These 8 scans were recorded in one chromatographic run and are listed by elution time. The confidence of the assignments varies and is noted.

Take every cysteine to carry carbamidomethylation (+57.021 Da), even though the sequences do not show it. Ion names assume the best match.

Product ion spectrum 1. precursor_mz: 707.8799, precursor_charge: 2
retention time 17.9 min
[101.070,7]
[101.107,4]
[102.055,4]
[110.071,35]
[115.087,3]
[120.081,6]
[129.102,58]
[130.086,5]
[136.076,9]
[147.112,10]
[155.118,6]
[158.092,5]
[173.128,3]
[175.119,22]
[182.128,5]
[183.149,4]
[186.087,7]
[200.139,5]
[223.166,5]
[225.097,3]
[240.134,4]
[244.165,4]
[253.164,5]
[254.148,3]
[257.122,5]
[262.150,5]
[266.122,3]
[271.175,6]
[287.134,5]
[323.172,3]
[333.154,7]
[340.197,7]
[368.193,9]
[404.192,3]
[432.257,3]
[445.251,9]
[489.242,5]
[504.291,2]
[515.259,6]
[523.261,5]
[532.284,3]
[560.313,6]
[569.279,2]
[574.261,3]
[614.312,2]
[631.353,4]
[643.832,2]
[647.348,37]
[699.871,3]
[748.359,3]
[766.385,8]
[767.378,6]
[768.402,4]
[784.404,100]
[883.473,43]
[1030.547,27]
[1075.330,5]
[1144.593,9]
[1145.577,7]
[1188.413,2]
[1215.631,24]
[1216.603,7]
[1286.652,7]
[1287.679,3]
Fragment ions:
imm. Q: 101.070
a1: 101.107
imm. H: 110.071
imm. F: 120.081
y1-NH3: 158.092
y1: 175.119
b2-H2O: 182.128
int(AN): 186.087
b2: 200.139
int(HS): 225.097
b3-H2O: 253.164
b3-NH3: 254.148
int(AAN): 257.122
y2: 262.150
b3: 271.175
int(SQA): 287.134
int(ANF): 333.154
b4-NH3: 368.193
int(AANF): 404.192
y4: 432.257
a5: 504.291
b5-NH3: 515.259
b5: 532.284
y5: 560.313
b6: 631.353
y12^2+: 643.832
y6: 647.348
y7-H2O: 766.385
y7-NH3: 767.378
b7: 768.402
y7: 784.404
y8: 883.473
y9: 1030.547
y10: 1144.593
y11: 1215.631
y12: 1286.652
Proposed peptide: KAANFVHSQAVSR
Certainty: very strong
Formula: C61H99N21O18 | Cleavages seen: 11 of 12

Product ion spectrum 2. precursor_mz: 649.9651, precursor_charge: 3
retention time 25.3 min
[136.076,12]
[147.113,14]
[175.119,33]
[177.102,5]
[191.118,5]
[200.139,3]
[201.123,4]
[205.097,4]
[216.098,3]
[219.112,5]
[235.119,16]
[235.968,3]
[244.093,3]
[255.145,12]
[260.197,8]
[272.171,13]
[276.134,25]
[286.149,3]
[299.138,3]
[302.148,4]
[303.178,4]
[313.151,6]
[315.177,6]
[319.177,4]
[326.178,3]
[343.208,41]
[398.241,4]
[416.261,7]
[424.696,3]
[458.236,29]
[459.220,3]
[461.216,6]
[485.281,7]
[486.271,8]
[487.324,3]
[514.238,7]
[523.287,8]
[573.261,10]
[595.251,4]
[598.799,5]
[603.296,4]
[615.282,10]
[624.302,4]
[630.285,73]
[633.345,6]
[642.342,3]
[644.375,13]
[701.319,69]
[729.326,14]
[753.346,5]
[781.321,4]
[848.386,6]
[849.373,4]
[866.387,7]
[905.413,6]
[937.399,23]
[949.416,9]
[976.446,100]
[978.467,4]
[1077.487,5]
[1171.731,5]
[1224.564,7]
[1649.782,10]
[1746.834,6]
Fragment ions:
y1: 175.119
b2: 235.119
y5-H2O^2+: 299.138
int(PTN): 313.151
y7-H2O^2+: 424.696
y4: 514.238
int(PPTNI): 523.287
y5: 615.282
b6-H2O: 642.342
y11^2+: 701.319
y6: 729.326
y7: 866.387
y8-CH4SO: 949.416
y9-CH4SO: 1077.487
y14-CH4SO: 1649.782
y15-CH4SO: 1746.834
Proposed peptide: HPPTNIFQM[Oxidation]HNTHSDR
Certainty: strong
Formula: C82H122N28O26S | Cleavages seen: 7 of 15

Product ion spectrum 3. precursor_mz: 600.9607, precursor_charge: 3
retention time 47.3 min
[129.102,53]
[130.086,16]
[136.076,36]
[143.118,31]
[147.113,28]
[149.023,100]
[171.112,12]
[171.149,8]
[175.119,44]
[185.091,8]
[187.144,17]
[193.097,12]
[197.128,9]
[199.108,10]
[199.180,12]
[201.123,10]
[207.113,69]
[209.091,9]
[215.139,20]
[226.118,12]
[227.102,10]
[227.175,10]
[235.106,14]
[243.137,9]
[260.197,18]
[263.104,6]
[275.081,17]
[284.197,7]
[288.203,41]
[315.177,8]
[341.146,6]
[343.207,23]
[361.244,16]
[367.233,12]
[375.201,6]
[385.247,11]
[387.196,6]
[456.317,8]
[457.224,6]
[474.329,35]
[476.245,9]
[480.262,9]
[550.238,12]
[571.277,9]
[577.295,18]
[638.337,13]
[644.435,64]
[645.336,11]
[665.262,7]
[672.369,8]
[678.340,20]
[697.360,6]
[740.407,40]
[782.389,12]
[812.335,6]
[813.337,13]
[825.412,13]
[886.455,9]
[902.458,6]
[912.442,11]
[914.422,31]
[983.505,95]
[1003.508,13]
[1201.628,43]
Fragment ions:
y1: 175.119
a2: 207.113
b2: 235.106
int(PEN): 341.146
y3: 343.207
y4: 480.262
y6: 638.337
y8: 886.455
y9: 983.505
Proposed peptide: SFDPENKPTFSAHPAR
Certainty: strong
Formula: C80H117N23O25 | Cleavages seen: 7 of 15

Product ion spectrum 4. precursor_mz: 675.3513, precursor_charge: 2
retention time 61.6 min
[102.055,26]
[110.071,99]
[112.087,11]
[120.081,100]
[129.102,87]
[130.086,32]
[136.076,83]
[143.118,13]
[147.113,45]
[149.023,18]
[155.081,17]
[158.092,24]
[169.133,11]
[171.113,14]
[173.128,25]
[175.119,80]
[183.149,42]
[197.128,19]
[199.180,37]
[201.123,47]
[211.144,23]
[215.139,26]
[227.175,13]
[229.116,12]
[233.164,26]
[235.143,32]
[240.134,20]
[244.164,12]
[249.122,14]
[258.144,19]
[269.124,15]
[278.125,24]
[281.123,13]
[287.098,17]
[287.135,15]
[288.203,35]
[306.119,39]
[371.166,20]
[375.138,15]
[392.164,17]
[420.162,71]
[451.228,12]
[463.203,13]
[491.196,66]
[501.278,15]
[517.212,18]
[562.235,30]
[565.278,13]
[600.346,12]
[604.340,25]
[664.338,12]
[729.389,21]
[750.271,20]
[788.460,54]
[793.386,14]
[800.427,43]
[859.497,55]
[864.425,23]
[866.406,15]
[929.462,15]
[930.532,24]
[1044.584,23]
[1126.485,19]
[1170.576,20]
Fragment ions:
imm. H: 110.071
imm. R-NH3: 112.087
y1-NH3: 158.092
y1: 175.119
a3: 278.125
b3: 306.119
a4: 392.164
b4: 420.162
a5: 463.203
b5: 491.196
b6: 562.235
y6: 604.340
y8: 788.460
y9: 859.497
y10: 930.532
y11: 1044.584
Proposed peptide: [Gln->pyro-Glu]-QGHNAALAASLASR
Certainty: strong
Formula: C56H92N20O19 | Cleavages seen: 6 of 13

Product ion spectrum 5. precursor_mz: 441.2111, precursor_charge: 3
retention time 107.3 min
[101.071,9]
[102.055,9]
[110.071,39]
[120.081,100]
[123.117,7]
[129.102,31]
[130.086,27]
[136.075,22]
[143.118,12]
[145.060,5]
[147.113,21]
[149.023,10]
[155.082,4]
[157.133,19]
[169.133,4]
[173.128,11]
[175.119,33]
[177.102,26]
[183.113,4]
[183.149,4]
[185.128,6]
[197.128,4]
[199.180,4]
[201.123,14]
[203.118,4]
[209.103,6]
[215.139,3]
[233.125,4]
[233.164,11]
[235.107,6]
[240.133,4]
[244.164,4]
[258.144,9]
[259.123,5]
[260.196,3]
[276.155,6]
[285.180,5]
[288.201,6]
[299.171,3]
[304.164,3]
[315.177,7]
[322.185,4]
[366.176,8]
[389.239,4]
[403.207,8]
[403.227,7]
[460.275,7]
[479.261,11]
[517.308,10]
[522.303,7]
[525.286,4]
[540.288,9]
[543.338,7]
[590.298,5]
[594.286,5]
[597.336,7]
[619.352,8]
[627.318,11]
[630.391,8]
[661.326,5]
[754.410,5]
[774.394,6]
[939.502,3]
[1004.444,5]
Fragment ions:
imm. E: 102.055
imm. H: 110.071
imm. F: 120.081
y1: 175.119
a2: 177.102
y2: 304.164
int(HVE): 366.176
y3: 403.227
y4: 540.288
y5: 627.318
y6: 774.394
y8: 1004.444
Proposed peptide: GFLDDFSHVER
Certainty: very strong
Formula: C59H84N16O19 | Cleavages seen: 7 of 10

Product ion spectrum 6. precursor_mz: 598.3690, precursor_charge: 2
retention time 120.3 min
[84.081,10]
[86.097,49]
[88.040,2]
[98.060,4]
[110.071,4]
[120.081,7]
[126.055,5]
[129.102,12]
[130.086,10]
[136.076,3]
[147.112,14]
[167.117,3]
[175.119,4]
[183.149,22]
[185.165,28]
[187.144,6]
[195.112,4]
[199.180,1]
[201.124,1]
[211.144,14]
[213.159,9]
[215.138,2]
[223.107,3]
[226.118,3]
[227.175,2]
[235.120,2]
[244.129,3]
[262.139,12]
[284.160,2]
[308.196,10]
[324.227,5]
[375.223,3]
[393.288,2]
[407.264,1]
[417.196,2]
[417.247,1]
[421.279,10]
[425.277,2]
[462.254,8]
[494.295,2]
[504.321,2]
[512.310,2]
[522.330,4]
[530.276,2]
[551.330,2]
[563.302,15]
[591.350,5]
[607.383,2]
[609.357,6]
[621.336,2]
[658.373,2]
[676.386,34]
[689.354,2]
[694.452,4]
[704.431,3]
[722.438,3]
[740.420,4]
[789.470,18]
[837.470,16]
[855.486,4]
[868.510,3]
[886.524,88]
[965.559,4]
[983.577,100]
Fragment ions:
imm. L/I: 86.097
int(PP-CO): 167.117
y1: 175.119
int(LP-CO): 183.149
a2: 185.165
int(PP): 195.112
int(IL-CO): 199.180
int(LS): 201.124
int(LP): 211.144
b2: 213.159
int(IL): 227.175
int(LPP): 308.196
b4: 407.264
y7: 789.470
y8-H2O: 868.510
y8: 886.524
y9-H2O: 965.559
y9: 983.577
Proposed peptide: VLPPGLSMILR
Certainty: moderate
Other possibilities: VLPPLGSMILR - very weak

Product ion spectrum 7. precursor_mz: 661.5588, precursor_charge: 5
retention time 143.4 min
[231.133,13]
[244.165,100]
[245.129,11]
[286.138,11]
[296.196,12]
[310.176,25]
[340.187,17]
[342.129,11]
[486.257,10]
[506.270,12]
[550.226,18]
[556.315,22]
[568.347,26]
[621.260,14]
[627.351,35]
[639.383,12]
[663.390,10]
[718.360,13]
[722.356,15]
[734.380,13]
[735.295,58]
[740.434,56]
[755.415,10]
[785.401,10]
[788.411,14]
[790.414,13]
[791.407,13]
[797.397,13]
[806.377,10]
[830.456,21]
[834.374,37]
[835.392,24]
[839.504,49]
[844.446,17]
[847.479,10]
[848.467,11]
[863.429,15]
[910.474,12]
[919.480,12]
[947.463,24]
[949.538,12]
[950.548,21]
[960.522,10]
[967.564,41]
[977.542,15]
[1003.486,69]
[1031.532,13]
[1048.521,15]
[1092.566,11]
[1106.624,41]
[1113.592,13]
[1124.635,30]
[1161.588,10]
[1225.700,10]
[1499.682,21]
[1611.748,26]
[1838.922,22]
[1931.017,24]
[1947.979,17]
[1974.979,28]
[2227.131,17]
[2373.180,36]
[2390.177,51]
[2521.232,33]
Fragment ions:
y2: 244.165
b3-H2O: 296.196
b20^3+: 755.415
y7: 790.414
b11: 1161.588
y16: 1931.017
Proposed peptide: VITLPEDHAANVLYINHHLLHLSSQMIPK
Certainty: weak

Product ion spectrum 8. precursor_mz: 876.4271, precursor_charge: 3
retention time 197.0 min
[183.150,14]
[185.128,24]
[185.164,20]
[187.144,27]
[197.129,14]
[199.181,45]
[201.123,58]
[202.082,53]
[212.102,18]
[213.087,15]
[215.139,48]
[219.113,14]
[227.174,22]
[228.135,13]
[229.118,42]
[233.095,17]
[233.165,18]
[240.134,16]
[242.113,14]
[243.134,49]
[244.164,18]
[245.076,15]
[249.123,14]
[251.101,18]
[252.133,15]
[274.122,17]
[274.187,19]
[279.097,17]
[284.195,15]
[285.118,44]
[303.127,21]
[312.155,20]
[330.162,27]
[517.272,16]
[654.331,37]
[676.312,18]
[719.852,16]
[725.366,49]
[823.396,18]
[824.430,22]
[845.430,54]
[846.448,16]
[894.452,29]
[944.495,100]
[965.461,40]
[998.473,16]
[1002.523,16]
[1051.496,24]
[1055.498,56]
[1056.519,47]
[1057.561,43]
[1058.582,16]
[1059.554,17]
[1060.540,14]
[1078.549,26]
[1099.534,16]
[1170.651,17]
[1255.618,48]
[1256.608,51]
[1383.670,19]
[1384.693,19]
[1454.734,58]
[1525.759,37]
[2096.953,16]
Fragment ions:
b2: 202.082
b3-H2O: 285.118
b3: 303.127
int(TLD-H2O): 312.155
int(TLD): 330.162
y4: 517.272
y5: 654.331
y6: 725.366
y7: 824.430
y9: 1055.498
y11: 1255.618
y12: 1383.670
y13: 1454.734
y14: 1525.759
Proposed peptide: SNTLDESLELAAQSICAVAHEVNR
Certainty: strong
Formula: C108H179N33O41S | Cleavages seen: 11 of 23

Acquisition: This sample is of Schistosoma mansoni origin. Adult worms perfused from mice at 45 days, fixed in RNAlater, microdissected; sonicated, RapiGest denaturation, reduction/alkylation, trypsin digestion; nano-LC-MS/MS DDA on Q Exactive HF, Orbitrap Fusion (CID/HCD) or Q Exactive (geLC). Recorded for this sample: material: male posterior third (back end); time: adult, 45 days after mouse infection; sex: male. The digest was prepared with trypsin.